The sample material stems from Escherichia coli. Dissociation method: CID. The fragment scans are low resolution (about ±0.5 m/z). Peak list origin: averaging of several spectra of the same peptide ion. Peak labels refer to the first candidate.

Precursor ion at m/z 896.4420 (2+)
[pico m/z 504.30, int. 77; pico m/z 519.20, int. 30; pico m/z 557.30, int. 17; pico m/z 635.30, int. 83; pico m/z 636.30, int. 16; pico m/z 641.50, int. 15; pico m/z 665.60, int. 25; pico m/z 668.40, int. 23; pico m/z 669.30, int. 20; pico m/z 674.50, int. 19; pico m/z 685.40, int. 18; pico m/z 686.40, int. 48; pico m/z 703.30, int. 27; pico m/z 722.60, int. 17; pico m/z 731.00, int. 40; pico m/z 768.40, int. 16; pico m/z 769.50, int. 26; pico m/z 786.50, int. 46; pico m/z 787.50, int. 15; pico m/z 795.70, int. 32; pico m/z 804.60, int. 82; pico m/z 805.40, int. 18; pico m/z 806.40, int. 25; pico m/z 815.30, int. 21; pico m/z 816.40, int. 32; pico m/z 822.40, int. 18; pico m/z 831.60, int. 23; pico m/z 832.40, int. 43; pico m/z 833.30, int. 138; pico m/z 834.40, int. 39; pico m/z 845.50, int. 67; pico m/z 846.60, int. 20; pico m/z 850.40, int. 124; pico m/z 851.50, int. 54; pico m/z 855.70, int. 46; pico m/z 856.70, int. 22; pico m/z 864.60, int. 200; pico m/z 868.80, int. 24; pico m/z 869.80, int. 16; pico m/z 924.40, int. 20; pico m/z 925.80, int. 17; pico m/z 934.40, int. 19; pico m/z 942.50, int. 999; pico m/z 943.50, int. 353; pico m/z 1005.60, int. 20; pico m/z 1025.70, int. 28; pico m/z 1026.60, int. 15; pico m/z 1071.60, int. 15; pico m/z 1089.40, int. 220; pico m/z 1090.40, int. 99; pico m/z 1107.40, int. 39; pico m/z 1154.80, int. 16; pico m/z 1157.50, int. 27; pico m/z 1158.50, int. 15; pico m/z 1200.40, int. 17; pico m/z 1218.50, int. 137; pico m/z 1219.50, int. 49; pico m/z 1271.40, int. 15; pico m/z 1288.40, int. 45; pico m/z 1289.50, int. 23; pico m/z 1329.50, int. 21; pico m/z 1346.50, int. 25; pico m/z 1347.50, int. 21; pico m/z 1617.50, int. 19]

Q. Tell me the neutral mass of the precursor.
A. It comes to 1790.869 Da, via (m/z − 1.00728) × 2.

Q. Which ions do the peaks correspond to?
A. y4 at 504.30 | b5-NH3 at 557.30 | y5 at 635.30 | y5 13C at 636.30 | b6-NH3 at 686.40 | b6 at 703.30 | y12^2 at 731.00 | y13^2 at 804.60 | b7-H2O at 832.40 | b7-NH3 at 833.30 | b7-NH3 13C at 834.40 | y7 at 845.50 | y7 13C at 846.60 | b7 at 850.40 | b7 13C at 851.50 | y8 at 942.50 | y8 13C at 943.50 | y9 at 1089.40 | y9 13C at 1090.40 | b10 at 1157.50 | b10 13C at 1158.50 | y10 at 1218.50 | y10 13C at 1219.50 | y11 at 1346.50 | y11 13C at 1347.50

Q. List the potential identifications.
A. LAFNQEM[+15.9949]PPLMSIER
Certainty: confident, 99%

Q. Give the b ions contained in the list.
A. b6, b7 and b10.

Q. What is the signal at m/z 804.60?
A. You are looking at y13^2 at m/z 804.60, which corresponds to the last 13 residues (FNQEMPPLMSIER), charge 2+.